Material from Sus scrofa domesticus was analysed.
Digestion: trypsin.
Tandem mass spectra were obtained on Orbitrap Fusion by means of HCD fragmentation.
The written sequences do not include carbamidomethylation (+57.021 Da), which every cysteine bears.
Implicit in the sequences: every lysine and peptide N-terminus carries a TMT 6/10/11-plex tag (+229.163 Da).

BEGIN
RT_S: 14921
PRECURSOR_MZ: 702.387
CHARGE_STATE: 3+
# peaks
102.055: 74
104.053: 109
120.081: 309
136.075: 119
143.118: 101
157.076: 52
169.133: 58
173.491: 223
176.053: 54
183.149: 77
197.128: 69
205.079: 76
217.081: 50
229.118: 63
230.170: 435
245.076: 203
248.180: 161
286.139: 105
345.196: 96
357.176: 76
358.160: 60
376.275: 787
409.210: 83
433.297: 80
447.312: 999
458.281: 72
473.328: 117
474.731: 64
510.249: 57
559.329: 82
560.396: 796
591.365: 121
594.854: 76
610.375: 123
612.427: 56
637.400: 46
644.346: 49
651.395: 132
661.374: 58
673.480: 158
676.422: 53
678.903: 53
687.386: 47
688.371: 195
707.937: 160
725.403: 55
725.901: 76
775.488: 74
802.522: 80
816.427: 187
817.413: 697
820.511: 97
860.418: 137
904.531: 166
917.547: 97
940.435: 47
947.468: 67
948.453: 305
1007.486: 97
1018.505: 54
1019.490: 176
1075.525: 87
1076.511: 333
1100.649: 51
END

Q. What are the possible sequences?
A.
#1 NLTEEMAGLDEIIAK | 99%

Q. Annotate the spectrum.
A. imm E 102.06, imm M 104.05, tag ion 230.17, GLD internal 286.14, AGLD internal 357.18, LDE internal 358.16, y1 376.28, y2 447.31, y3 560.40, y4 673.48, b4 687.39, y5 802.52, b5 816.43, y6 917.55, b6 947.47, b7 1018.51, b8 1075.53

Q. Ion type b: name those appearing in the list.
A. b4, b5, b6, b7 and b8.